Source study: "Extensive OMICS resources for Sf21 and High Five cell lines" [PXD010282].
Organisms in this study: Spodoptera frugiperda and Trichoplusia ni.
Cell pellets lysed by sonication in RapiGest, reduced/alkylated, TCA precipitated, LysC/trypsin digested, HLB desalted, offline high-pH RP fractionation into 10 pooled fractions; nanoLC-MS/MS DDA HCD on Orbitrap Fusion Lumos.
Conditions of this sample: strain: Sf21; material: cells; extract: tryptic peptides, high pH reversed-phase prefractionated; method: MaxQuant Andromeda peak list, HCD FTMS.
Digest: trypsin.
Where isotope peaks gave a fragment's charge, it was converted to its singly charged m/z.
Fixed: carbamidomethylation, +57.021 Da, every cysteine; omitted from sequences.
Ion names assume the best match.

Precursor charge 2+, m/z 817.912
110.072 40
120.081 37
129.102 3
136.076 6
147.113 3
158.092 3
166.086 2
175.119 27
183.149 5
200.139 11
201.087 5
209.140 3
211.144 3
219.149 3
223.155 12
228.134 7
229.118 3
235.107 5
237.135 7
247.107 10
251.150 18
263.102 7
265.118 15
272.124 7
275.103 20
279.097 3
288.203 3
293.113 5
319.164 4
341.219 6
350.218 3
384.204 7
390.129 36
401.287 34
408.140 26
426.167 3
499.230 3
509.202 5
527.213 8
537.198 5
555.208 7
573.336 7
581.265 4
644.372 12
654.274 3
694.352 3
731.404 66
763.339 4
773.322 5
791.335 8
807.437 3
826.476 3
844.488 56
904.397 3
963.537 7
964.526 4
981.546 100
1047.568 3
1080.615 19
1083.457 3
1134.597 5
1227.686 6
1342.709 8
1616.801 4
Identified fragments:
y1	175.119
y2	288.203
y3	401.287
y5	573.336
y6	644.372
y7	731.404
y8	844.488
y9	981.546
y10	1080.615
y11	1227.686
y12	1342.709
b2	293.113
b3	408.140
b4	555.208
b5	654.274
b6	791.335
y1-17	158.092
y8-18	826.476
y9-18	963.537
y9-17	964.526
b2-18	275.103
b3-18	390.129
b4-18	537.198
b6-18	773.322
a2	265.118
a4	527.213
a6	763.339
int VH-28	209.140
int HL-28	223.155
int DL	229.118
int DF-28	235.107
int VH	237.135
int HL	251.150
int DF	263.102
int YD	279.097
int VHL	350.218
int FVH	384.204
int YDF	426.167
int DFVH	499.230
H immonium	110.072
F immonium	120.081
Y immonium	136.076
Sequences that fit:
1) EYDFVHLSAGDLLR - 0.99
Chemical formula: C74H111N19O23 | Monoisotopic mass: 1633.8100 Da | Share of listed intensity explained: 87% | Bond coverage: 11 of 13 | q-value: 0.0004